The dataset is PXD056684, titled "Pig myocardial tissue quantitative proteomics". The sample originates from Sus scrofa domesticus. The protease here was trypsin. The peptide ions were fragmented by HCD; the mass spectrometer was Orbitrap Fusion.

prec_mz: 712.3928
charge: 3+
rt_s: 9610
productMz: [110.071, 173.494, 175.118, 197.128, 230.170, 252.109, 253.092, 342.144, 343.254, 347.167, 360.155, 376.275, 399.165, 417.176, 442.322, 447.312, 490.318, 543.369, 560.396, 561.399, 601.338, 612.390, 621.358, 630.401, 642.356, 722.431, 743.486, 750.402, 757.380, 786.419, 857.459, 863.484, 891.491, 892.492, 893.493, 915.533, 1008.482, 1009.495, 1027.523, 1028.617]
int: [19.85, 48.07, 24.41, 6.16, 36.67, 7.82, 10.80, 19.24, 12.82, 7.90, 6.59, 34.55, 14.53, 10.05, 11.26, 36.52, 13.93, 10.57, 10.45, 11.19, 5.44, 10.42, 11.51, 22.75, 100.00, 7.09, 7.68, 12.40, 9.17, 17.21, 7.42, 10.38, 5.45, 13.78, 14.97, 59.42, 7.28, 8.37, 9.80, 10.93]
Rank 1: (+229.16)-LVTSIGDIVNHDPVVGDR
How sure: 0.99
Other candidates: -
PTMs: a TMT 6/10/11-plex tag on the N-terminus | Formula: C90[13C]4H156N25[15N]O30 | Theoretical neutral mass: 2134.1585 Da | Error: -0.9 ppm | Share of listed intensity explained: 53% | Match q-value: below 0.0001 | Order not fixed by the main ion series: G6-D7, N10-H11, P13-V15, G16-D17
Peak annotations: 110.07: imm. H; 175.12: y1; 197.13: PV internal; 230.17: intact tag; 252.11: NH internal; 253.09: HD internal; 343.25: b1; 347.17: y3; 442.32: b2; 543.37: b3; 612.39: b4-H2O; 630.40: b4; 642.36: y6; 743.49: b5; 757.38: y7; 915.53: b7; 1008.48: y9; 1028.62: b8